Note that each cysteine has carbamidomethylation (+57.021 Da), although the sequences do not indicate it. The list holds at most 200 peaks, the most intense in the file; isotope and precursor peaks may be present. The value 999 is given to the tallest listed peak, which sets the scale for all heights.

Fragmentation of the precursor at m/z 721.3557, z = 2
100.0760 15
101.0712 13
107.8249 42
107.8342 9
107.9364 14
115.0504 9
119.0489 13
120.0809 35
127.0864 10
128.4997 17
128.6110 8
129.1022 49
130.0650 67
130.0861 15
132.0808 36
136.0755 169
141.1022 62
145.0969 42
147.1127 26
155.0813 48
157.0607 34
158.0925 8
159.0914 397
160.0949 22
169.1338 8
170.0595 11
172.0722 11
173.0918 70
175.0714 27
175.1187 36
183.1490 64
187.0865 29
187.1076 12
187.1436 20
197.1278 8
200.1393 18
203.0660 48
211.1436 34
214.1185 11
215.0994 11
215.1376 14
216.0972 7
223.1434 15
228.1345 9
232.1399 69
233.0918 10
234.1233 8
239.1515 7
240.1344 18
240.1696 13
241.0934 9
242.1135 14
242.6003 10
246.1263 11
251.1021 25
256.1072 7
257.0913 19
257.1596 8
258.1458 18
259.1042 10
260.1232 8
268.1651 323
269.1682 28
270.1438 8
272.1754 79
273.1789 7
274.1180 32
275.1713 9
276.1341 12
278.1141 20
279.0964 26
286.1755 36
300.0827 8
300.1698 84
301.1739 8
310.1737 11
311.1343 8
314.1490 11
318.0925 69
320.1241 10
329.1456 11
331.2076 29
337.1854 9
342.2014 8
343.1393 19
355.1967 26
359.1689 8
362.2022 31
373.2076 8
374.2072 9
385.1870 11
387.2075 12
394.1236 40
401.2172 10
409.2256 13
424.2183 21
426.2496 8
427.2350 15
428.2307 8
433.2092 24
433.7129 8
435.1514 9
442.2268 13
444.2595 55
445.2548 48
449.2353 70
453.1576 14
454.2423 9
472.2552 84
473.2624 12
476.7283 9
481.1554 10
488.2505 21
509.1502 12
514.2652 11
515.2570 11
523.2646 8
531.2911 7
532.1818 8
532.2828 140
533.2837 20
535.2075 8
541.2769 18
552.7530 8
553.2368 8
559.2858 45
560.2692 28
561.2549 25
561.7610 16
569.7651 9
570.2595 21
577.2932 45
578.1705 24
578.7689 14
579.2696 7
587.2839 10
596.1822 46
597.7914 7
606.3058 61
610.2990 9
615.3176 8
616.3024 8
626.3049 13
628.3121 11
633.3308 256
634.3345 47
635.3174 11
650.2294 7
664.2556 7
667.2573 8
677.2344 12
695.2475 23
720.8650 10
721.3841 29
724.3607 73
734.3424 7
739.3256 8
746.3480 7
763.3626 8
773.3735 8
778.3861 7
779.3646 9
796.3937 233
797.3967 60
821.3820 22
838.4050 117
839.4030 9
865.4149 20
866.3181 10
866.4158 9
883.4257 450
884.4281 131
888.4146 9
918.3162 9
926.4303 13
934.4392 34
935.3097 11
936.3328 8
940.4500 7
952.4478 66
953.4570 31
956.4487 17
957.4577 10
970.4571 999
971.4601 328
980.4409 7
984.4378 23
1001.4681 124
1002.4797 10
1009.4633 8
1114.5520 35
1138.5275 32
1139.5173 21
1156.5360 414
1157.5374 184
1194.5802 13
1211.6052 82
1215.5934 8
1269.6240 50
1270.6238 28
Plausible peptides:
- ATLWSSYTSNVGR (99%)
Chemical formula: C63H96N18O21; Monoisotopic mass: 1440.6997 Da; Precursor error: -2.0 ppm; Matched intensity: 69%; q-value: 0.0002; Protein match: Uncharacterized protein (PBR_1849, D8DUU6); Measured neutral mass: 1440.697 Da; Order taken from the database: A1-T2
Peak labels: 136.08 = imm. Y; 145.10 = a2; 155.08 = b2-H2O; 157.06 = SS-H2O internal; 158.09 = y1-NH3; 159.09 = imm. W; 160.09 = imm. W isotope; 173.09 = b2; 175.07 = SS internal; 175.12 = y1; 187.14 = TL-CO internal; 197.13 = TL-H2O internal; 214.12 = NV internal; 215.14 = TL internal; 232.14 = y2; 233.09 = SY-H2O internal; 251.10 = SY internal; 256.11 = WS-H2O internal; 268.17 = b3-H2O; 269.17 = b3-H2O isotope; 272.18 = LW-CO internal; 273.18 = LW-CO internal isotope; 274.12 = WS internal; 286.18 = b3; 300.17 = LW internal; 301.17 = LW internal isotope; 331.21 = y3; 401.22 = TLW internal; 433.21 = y8-H2O++; 433.71 = y8-H2O++ isotope; 444.26 = a4; 445.25 = y4; 454.24 = b4-H2O; 472.26 = b4; 473.26 = b4 isotope; 476.73 = y9-H2O++; 488.25 = TLWS internal; 515.26 = y5-NH3; 531.29 = a5; 532.28 = y5; 533.28 = y5 isotope; 541.28 = b5-H2O; 559.29 = b5; 569.77 = y10-H2O++; 570.26 = y10-NH3++; 578.77 = y10++; 579.27 = y10++ isotope; 615.32 = y6-H2O; 616.30 = y6-NH3; 626.30 = y11-H2O++; 628.31 = b6-H2O; 633.33 = y6; 634.33 = y6 isotope; 635.32 = y11++; 778.39 = y7-H2O; 779.36 = y7-NH3; 796.39 = y7; 797.40 = y7 isotope; 865.41 = y8-H2O; 866.42 = y8-H2O isotope; 883.43 = y8; 884.43 = y8 isotope; 952.45 = y9-H2O; 953.46 = y9-H2O isotope; 970.46 = y9; 971.46 = y9 isotope; 1138.53 = y10-H2O; 1156.54 = y10; 1157.54 = y10 isotope; 1269.62 = y11; 1270.62 = y11 isotope
Probably co-isolated: SDDYDVNGSPLYNFQSSQK, charge 3, m/z 721.99; its peaks: 147.11 = y1; 203.07 = b2; 275.17 = y2; 318.09 = b3; 362.20 = y3; 449.24 = y4; 481.16 = b4; 577.29 = y5; 596.18 = b5; 695.25 = b6; 724.36 = y6; 838.41 = y7; 866.32 = b8; 1001.47 = y8; 1114.55 = y9; 1211.61 = y10

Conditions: The sample material stems from Segatella baroniae B14. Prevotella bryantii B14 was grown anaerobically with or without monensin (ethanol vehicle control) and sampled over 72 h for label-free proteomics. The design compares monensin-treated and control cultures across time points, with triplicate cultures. Conditions of this sample: strain: B14; material: cells; medium: M2-B. The sample was digested using trypsin. Acquisition: HCD on Q Exactive HF.